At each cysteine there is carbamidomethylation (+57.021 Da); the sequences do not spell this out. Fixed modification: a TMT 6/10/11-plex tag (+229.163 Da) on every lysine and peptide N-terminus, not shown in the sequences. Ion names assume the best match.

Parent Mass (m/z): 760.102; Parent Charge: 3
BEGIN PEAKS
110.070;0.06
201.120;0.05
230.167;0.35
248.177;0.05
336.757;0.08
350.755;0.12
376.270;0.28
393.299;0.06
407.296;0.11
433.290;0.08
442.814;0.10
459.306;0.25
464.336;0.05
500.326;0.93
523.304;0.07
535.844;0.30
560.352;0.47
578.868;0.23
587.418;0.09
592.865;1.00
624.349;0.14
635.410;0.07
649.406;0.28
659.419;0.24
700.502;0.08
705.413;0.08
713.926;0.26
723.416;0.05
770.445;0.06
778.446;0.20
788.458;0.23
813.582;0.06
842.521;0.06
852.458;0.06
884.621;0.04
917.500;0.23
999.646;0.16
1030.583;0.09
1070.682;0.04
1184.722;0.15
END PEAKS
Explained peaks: b7++ = 592.865, b5++ = 500.326, y3-CH4SO = 560.352, intact tag = 230.167, b6++ = 535.844, b8++ = 649.406, y1 = 376.270, b9++ = 713.926, y2-CH4SO = 459.306, y4-CH4SO = 659.419, y5-CH4SO = 788.458, y6-CH4SO = 917.500, b10++ = 778.446, b5 = 999.646, b7 = 1184.722, y3 = 624.349, b2++ = 350.755, b3++ = 407.296, b4++ = 442.814, b1 = 587.418, y7-CH4SO = 1030.583, y4-H2O = 705.413, b2 = 700.502, y2 = 523.304, b3 = 813.582, y5 = 852.458, y4 = 723.416, internal VT = 201.120, b4 = 884.621, b6 = 1070.682
Matches: {"KLLADANLEEVTM(ox)K": "very strong, 99%"}
Modified residues: oxidation on M13; Explained intensity: 89%; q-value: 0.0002; From protein: Protein DEK (Dek, Q7TNV0); Organism: Mus musculus

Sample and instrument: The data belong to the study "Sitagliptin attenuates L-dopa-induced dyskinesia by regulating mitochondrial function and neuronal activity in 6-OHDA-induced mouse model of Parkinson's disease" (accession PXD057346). The sample was prepared from Mus musculus. Digest: trypsin. MS/MS on Orbitrap Exploris 240, fragmentation by HCD.